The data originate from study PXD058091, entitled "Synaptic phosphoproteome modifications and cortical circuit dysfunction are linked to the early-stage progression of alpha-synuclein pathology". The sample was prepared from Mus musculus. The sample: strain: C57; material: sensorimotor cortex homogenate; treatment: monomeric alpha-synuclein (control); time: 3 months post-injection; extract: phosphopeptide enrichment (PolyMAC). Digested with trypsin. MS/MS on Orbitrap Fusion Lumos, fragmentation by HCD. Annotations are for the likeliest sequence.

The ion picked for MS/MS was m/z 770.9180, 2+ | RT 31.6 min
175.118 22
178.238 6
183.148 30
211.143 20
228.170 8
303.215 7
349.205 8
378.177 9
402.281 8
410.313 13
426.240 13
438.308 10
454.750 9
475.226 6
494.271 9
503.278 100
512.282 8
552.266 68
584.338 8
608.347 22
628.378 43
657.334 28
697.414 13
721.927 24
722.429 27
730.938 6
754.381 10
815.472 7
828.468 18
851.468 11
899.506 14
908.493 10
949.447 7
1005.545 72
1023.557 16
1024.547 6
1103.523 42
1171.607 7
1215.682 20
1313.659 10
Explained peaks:
| m/z | ion |
|---|---|
| 175.118 | y1 |
| 211.143 | b2-NH3 |
| 228.170 | b2 |
| 303.215 | y2 |
| 402.281 | y3 |
| 410.313 | a4 |
| 426.240 | y8-H3PO4++ |
| 438.308 | b4 |
| 454.750 | y9-H3PO4++ |
| 475.226 | y8++ |
| 503.278 | y10-H3PO4++ |
| 552.266 | y10++ |
| 608.347 | y12-H3PO4++ |
| 628.378 | y5 |
| 657.334 | y12++ |
| 721.927 | prec-H3PO4++ |
| 722.429 | prec-H3PO4++ M+1 |
| 815.472 | b9-H3PO4 |
| 851.468 | y8-H3PO4 |
| 908.493 | y9-H3PO4 |
| 949.447 | y8 |
| 1005.545 | y10-H3PO4 |
| 1103.523 | y10 |
| 1215.682 | y12-H3PO4 |
| 1313.659 | y12 |
First choice: KVPLPGPGS[+79.9663]PEVKR [99%]
Modifications: phosphorylation on S9; Calculated mass: 1539.8174 Da; From protein: Caskin-1 (Caskin1, Q6P9K8); Residues: 1251-1264; Residues whose order the peaks leave open: K1-V2, P3-L4, P5-G6, P7-S9, P10-E11